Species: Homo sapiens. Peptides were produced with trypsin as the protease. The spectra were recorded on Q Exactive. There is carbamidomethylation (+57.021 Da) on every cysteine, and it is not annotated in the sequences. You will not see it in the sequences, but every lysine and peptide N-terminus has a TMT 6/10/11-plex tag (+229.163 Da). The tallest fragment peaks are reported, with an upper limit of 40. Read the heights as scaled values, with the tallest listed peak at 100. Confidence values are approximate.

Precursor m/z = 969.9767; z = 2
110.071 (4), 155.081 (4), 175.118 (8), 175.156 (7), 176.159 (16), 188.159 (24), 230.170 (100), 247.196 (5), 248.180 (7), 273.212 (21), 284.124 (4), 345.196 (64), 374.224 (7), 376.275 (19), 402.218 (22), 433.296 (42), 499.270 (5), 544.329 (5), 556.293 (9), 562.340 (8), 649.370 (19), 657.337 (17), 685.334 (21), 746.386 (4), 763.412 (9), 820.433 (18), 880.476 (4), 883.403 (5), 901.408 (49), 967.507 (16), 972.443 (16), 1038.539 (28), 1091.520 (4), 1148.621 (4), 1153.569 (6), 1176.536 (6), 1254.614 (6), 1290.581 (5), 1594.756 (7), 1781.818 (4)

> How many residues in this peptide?
The peptide has 15 residues.

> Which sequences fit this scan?
DGPGETDAFGNSEGK (high)

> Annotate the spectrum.
y1 = 376.275, y2 = 433.296, y3 = 562.340, y4 = 649.370, y5 = 763.412, y6 = 820.433, y7 = 967.507, y8 = 1038.539, y9 = 1153.569, y10 = 1254.614, y14 = 1594.756, b1 = 345.196, b2 = 402.218, b3 = 499.270, b4 = 556.293, b5 = 685.334, b7 = 901.408, b8 = 972.443, b10 = 1176.536, b11 = 1290.581, y3-H2O = 544.329, y5-NH3 = 746.386, b7-H2O = 883.403, a2 = 374.224, a5 = 657.337, int. GP = 155.081, int. PGE = 284.124, cleaved tag = 230.170

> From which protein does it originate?
Glutaminase kidney isoform, mitochondrial (GLS, O94925), residues 107 to 121.

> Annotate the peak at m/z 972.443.
m/z 972.443 is b8: the first 8 residues (DGPGETDA), charge 1+.

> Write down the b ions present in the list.
b1, b2, b3, b4, b5, b7, b8, b10 and b11.

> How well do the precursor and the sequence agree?
The error is +0.8 ppm, given a calculated m/z of 969.9759.